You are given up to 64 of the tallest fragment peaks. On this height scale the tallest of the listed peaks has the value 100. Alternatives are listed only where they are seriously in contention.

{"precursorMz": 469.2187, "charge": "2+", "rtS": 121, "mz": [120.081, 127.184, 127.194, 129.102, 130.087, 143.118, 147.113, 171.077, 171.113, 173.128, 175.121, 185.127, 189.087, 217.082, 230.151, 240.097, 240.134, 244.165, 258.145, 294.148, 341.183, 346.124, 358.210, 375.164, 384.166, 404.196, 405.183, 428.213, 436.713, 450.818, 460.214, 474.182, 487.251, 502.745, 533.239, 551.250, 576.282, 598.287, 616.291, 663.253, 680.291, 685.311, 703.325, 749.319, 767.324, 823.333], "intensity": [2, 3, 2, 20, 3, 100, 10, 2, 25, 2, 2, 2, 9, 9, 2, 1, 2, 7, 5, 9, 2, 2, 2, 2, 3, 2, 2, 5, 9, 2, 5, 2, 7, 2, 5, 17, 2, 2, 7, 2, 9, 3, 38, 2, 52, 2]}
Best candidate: GLSEEQM(ox)K [very strong, 98%]
Mods: oxidation on M7 | Intensity explained: 87% | Cleavages seen: 5 of 7 | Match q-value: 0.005 | Taxon: Stylophora pistillata
Annotated peaks:
* 147.113 = y1
* 294.148 = y2
* 551.250 = y4
* 680.291 = y5
* 767.324 = y6
* 384.166 = y6^2
* 171.113 = b2
* 258.145 = b3
* 129.102 = y1-H2O
* 130.087 = y1-NH3
* 358.210 = y3-CH4SO
* 404.196 = y3-H2O
* 405.183 = y3-NH3
* 487.251 = y4-CH4SO
* 533.239 = y4-H2O
* 616.291 = y5-CH4SO
* 703.325 = y6-CH4SO
* 749.319 = y6-H2O
* 375.164 = y6-H2O^2
* 240.134 = b3-H2O
* 143.118 = a2
* 230.151 = a3
* 460.214 = precursor-H2O^2
* 189.087 = internal SE-CO
* 217.082 = internal SE
* 346.124 = internal SEE
* 474.182 = internal SEEQ

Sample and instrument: In terms of species, the sample is from Stylophora pistillata. Conditions of this sample: material: whole body tissue; treatment: seawater pCO2 ~480 ppm (control); time: 62 days; medium: seawater at 28 C; method: Q Exactive HF, label-free. The sample was digested using trypsin. The fragments were produced by HCD.